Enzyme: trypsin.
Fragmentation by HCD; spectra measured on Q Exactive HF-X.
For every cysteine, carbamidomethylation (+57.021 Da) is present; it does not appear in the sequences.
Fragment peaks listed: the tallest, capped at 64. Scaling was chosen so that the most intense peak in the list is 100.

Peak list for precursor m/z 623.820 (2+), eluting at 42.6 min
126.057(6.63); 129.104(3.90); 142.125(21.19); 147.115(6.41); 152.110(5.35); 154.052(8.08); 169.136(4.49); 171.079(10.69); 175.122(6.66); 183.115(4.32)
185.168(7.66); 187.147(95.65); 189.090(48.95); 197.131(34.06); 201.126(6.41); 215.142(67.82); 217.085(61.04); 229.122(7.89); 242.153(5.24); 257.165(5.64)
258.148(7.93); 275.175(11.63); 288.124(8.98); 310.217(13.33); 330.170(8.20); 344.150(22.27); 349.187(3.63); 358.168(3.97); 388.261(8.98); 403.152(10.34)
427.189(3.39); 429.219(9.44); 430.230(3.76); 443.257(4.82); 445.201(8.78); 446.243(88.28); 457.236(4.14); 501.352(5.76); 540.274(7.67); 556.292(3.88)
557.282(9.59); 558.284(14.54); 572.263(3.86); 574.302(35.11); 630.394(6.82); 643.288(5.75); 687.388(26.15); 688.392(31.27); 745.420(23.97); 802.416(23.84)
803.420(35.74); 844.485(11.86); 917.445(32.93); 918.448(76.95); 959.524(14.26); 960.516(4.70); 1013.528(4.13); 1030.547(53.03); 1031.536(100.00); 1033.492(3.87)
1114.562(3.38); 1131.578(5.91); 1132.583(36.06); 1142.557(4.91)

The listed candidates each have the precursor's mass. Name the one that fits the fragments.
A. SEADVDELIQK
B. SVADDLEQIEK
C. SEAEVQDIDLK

Choice A, SEADVDELIQK.

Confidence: high
Peak assignments: y1-H2O at 129.104 | y1 at 147.115 | a2 at 189.090 | b2 at 217.085 | y2-H2O at 257.165 | y2-NH3 at 258.148 | y2 at 275.175 | b3 at 288.124 | internal VDE at 344.150 | internal DEL at 358.168 | y3 at 388.261 | b4 at 403.152 | internal VDEL at 457.236 | y4 at 501.352 | y5 at 630.394 | y6 at 745.420 | y7 at 844.485 | y8 at 959.524 | y9-NH3 at 1013.528
Probably co-isolated: ITLDDIQPSSR (2+, m/z 622.84): y1 at 175.122 | b2 at 215.142 | y3 at 349.187 | b4 at 443.257 | y4 at 446.243 | b5 at 558.284 | y5 at 574.302 | y6 at 687.388 | y7 at 802.416 | y8 at 917.445 | y10 at 1131.578